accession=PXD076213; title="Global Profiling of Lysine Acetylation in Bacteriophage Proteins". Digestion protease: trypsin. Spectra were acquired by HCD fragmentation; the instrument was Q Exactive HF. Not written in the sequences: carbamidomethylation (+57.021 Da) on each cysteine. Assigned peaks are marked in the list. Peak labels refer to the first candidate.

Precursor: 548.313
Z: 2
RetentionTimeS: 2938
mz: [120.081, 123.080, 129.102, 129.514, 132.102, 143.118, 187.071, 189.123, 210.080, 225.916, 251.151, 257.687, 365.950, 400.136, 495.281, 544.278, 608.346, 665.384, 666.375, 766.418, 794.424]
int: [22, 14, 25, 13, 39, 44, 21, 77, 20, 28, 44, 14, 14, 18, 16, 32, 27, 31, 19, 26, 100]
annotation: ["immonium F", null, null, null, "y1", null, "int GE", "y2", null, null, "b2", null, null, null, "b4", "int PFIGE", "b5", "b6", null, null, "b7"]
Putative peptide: HLPFIGEIGL
Reliability: secure
Not ruled out: n/a
Mods: none
Monoisotopic mass: 1094.6124 Da
Residues whose order the peaks leave open: H1-L2, P3-F4